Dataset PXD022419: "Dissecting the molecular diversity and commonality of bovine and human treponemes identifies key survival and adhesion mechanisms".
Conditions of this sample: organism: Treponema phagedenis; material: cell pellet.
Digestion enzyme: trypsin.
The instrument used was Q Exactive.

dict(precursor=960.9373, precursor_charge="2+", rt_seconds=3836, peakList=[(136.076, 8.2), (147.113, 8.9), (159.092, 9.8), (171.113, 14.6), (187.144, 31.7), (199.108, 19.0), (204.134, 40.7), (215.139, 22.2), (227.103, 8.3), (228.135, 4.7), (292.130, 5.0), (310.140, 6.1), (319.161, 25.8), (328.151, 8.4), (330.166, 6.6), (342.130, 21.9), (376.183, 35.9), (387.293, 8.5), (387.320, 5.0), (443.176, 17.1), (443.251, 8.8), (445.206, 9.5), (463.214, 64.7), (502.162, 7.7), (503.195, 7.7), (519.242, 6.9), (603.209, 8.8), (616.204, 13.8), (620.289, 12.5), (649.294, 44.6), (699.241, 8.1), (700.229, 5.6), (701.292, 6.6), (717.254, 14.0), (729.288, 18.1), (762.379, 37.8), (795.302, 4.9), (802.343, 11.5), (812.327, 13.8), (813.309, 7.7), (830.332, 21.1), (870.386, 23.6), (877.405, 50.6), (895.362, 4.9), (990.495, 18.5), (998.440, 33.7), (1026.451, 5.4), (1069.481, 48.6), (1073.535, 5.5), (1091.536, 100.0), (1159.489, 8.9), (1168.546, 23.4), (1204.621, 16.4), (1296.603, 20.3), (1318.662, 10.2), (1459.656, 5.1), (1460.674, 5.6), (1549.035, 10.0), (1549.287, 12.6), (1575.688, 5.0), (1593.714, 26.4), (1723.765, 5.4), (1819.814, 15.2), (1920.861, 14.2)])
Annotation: y1 (147.11), imm. W (159.09), a2 (171.11), IT-CO internal (187.14), b2 (199.11), y2 (204.13), IT internal (215.14), PE internal (227.10), NI internal (228.14), b3-H2O (310.14), y3 (319.16), b3 (328.15), TID internal (330.17), PED internal (342.13), y4 (376.18), b4 (443.18), ITID internal (443.25), y5-H2O (445.21), y5 (463.21), PEDC(cam) internal (502.16), DC(cam)NI internal (503.20), b5 (603.21), PEDC(cam)N internal (616.20), y6 (649.29), b6-H2O (699.24), b6-NH3 (700.23), b6 (717.25), PEDC(cam)NI internal (729.29), y7 (762.38), a7 (802.34), b7-H2O (812.33), b7-NH3 (813.31), b7 (830.33), y8 (877.41), y9 (990.50), b9-H2O (1026.45), y10-H2O (1073.54), y10 (1091.54), b10 (1159.49), y11 (1204.62), y12 (1318.66), y13-H2O (1460.67), y14 (1593.71), y16 (1819.81), p (1920.86)
Best hit: TPEDC(cam)NITIDLWSGN(deam)GK (99%)
Elemental formula: C81H125N21O31S
Intensity explained: 78%
Backbone bonds with an ion: 16 of 16
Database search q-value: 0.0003
Source protein: L-ascorbate 6-phosphate lactonase (ulaG, A0A0B7GSZ2)
Position in protein: 52-68
Order not fixed by the main ion series: none